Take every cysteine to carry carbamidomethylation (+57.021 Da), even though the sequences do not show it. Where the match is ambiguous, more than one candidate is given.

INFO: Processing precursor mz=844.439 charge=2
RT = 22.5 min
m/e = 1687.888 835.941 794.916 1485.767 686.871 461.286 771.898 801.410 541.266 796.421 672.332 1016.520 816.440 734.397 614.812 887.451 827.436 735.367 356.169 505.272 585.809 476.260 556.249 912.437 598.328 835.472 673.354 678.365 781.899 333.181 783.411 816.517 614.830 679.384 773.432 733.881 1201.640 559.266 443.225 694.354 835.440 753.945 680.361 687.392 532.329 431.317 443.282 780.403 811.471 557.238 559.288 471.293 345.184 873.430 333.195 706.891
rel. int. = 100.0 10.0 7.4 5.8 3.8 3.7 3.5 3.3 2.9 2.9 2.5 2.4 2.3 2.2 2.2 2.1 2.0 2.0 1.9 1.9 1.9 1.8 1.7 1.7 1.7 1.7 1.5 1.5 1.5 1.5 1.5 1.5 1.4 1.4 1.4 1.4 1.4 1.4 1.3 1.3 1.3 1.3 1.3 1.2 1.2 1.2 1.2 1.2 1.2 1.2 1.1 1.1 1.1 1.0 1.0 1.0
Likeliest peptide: VTDKDLEAHFAKEGK (prob. 90%)
Modifications: none
Chemical formula: C74H118N20O25
Share of listed intensity explained: 67%
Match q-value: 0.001
Precursor neutral mass: 1686.863 Da
Residues whose order the peaks leave open: T2-D3, K4-D5, F10-K12, E13-K15
Ion assignments:
y3 333.181
y6 679.384
y7 816.440
y9 1016.520
y12++ 686.871
y14++ 794.916
b5 559.266
b7 801.410
b12++ 678.365
y13-H2O++ 735.367
b5-H2O 541.266
b7-H2O 783.411
b13-H2O++ 733.881
precursor-H2O++ 835.440
precursor-NH3++ 835.941
precursor 1687.888

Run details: The sample was sourced from Arabidopsis thaliana. The study seeks proteins that interact with the kinase BSK1 in Arabidopsis. Sample conditions: material: seedlings; time: 10 days; extract: anti-GFP immunoprecipitation. Digestion was done with trypsin. Fragmentation: CID; instrument: timsTOF Pro.